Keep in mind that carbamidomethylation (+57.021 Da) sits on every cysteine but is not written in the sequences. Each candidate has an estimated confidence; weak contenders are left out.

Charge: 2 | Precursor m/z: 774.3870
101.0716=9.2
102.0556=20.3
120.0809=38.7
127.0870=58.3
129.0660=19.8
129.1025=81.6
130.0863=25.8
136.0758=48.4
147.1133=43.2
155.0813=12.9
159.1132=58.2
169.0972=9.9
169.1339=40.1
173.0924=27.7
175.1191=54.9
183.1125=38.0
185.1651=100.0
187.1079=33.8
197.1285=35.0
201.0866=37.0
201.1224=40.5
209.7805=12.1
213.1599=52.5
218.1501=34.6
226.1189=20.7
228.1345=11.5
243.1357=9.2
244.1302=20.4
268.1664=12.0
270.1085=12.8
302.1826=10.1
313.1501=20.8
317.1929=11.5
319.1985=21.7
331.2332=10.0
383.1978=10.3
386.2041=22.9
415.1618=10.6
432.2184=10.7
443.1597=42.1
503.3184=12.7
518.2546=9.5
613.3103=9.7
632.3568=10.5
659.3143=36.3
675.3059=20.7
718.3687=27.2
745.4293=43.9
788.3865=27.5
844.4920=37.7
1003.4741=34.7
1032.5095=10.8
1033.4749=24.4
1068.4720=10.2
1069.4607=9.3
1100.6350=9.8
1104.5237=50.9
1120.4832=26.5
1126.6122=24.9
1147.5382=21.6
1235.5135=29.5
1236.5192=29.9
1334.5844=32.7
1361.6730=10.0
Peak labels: 175.1191 y1, 317.1929 y3, 432.2184 y4, 675.3059 y6, 788.3865 y7, 1003.4741 y9, 1104.5237 y10, 1361.6730 y13, 187.1079 b2, 244.1302 b3, 169.0972 b2-H2O, 226.1189 b3-H2O, 313.1501 b4-H2O, 159.1132 a2, 101.0716 imm Q
Shortlist:
1. SVGSITSQLQDDAAR - 99%
PTMs: none
Calculated monoisotopic mass: 1546.7587 Da
Matched intensity: 23%
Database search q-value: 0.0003
Protein match: ABC transporter (PHATRDRAFT_21548, B7G341)
Position in protein: 1136-1150
Protein's organism: Phaeodactylum tricornutum
Measured neutral mass: 1546.759 Da

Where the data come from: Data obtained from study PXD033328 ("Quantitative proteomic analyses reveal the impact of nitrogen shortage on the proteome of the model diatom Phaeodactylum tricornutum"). The sample originates from Phaeodactylum tricornutum. Conditions of this sample: strain: Pt1 CCMP2561; material: cells; time: 7 days. Cleavage enzyme: trypsin. Which instrument and fragmentation? Q Exactive HF and HCD.